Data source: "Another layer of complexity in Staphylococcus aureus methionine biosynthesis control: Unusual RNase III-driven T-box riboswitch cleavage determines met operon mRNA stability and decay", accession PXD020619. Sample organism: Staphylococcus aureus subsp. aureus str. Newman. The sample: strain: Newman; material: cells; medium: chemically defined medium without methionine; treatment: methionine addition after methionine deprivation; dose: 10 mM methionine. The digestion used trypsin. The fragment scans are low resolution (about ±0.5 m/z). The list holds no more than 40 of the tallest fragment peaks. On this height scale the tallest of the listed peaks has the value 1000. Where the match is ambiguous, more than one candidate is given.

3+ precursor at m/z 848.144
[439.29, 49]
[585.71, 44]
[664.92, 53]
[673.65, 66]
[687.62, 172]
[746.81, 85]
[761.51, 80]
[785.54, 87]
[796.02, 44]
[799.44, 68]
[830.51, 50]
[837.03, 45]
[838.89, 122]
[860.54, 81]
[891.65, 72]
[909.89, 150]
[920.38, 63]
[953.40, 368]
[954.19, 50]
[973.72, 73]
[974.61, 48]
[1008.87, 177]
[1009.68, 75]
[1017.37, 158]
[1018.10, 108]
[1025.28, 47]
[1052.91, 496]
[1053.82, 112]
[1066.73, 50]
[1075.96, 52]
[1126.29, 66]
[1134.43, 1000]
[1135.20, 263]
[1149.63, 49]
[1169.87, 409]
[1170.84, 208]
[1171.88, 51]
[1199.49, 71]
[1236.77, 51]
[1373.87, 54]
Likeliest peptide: FKYAQSLNVNAHPVIVGPITFVK 99%
PTMs: none; Molecular formula: C121H188N30O30; Calculated monoisotopic mass: 2541.4108 Da; Explained intensity: 73%; Protein: 5-methyltetrahydropteroyltriglutamate--homocysteine methyltransferase (metE, A6QE38); Order not fixed by the main ion series: F1-K2, L7-N8, N10-A11, P13-V14, P18-I19, F21-K23
Peak labels: 761.51 [y7], 860.54 [y8], 973.72 [y9], 1169.87 [y11], 585.71 [y11++], 746.81 [y14++], 796.02 [y15++], 909.89 [y17++], 953.40 [y18++], 1017.37 [y19++], 1052.91 [y20++], 1134.43 [y21++], 439.29 [b3], 1236.77 [b11], 1373.87 [b12], 687.62 [b12++], 785.54 [b14++], 891.65 [b16++], 920.38 [b17++], 1025.28 [b19++], 1075.96 [b20++], 1066.73 [b20-H2O++], 974.61 [y9 iso1], 1170.84 [y11 iso1]